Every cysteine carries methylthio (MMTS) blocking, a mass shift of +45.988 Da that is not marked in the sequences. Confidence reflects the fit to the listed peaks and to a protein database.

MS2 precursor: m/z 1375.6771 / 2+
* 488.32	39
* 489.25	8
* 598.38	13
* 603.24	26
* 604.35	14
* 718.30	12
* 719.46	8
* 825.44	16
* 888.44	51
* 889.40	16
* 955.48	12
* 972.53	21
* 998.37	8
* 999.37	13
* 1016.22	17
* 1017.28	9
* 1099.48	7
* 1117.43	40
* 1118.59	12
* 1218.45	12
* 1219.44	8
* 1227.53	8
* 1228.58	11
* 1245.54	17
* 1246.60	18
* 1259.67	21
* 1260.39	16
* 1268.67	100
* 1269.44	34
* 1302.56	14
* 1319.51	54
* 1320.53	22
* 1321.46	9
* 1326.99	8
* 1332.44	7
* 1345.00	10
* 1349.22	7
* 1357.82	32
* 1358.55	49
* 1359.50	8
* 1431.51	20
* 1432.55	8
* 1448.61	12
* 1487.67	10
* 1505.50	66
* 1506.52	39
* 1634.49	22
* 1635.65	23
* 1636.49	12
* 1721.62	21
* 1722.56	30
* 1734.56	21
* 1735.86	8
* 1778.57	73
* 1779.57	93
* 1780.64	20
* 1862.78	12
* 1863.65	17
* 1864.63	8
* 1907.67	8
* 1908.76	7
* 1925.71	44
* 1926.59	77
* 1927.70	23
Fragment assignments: 488.32 = y4, 603.24 = y5, 718.30 = y6, 888.44 = y8, 1016.22 = y9, 1117.43 = y10, 1218.45 = y11, 1319.51 = y12, 1448.61 = y13, 1505.50 = y14, 1634.49 = y15, 1721.62 = y16, 1778.57 = y17, 1925.71 = y18, 1268.67 = y24^2, 598.38 = b6, 825.44 = b8, 972.53 = b9, 1245.54 = b12, 1302.56 = b13, 1431.51 = b14, 1734.56 = b17, 1862.78 = b18, 998.37 = y9-H2O, 999.37 = y9-NH3, 1907.67 = y18-H2O, 1259.67 = y24-H2O^2, 955.48 = b9-NH3, 1227.53 = b12-H2O, 1228.58 = b12-NH3, 489.25 = y4 M+1, 889.40 = y8 M+1, 1017.28 = y9 M+1, 1118.59 = y10 M+1, 1219.44 = y11 M+1, 1320.53 = y12 M+1, 1432.55 = b14 M+1, 1506.52 = y14 M+1, 1635.65 = y15 M+1, 1779.57 = y17 M+1
Leading candidate: VDKGVVNLFGSEGETTTQGLDDLAER
Posterior probability: 99%
Alternative assignments: none
Calculated monoisotopic mass: 2749.3406 Da
Precursor error: -0.4 ppm
Share of listed intensity explained: 70%
Bonds covered: 16 of 25
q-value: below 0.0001
Residues the ladder does not order: V1-D2, K3-V6, N7-L8, G19-L20, L23-R26

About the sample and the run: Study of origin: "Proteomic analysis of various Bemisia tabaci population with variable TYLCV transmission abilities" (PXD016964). The sample was taken from Bemisia tabaci. For digestion, trypsin was used. Source instrument: LTQ Orbitrap Velos. Fragment m/z values are accurate only to about 0.5.